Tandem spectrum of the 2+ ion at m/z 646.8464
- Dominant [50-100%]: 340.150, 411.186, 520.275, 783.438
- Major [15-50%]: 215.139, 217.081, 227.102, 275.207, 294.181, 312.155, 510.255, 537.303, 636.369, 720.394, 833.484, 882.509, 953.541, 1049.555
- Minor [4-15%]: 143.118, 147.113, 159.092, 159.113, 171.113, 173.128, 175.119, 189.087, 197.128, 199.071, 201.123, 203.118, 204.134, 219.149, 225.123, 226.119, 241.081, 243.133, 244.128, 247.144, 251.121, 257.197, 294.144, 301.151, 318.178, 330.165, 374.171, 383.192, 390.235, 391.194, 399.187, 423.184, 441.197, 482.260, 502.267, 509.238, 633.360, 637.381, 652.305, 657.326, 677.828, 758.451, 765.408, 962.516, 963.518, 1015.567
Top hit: (pyro)-QEVAVFVFDKK (prob. 99%)
Calculated mass: 1291.6812 Da | Precursor error: -2.3 ppm | Intensity explained: 63% | Cleavages seen: 9 of 10 | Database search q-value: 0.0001 | Precursor neutral mass: 1291.678 Da | Residues the ladder does not order: Q1-E2
Fragment annotation: int(VA-CO) = 143.118 | y1 = 147.113 | int(VA) = 171.113 | int(VF-CO) = 219.149 | b2 = 241.081 | int(DK) = 244.128 | int(VF) = 247.144 | y2-H2O = 257.197 | y2 = 275.207 | a3 = 312.155 | int(AVF) = 318.178 | b3 = 340.150 | a4 = 383.192 | y3 = 390.235 | int(FDK) = 391.194 | b4 = 411.186 | a5 = 482.260 | int(FVFD) = 509.238 | b5 = 510.255 | y4-NH3 = 520.275 | y4 = 537.303 | y5 = 636.369 | b6 = 657.326 | y6 = 783.438 | y7 = 882.509 | y8 = 953.541

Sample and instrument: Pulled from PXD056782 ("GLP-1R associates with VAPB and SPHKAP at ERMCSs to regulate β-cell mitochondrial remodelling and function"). The sample under study is from Rattus norvegicus. Experimental condition: material: beta cell line (insulinoma cells); extract: anti-FLAG co-immunoprecipitate, on-bead tryptic digest. The proteins had been digested by trypsin. Peptides were fragmented with HCD and the spectra were recorded on Q Exactive.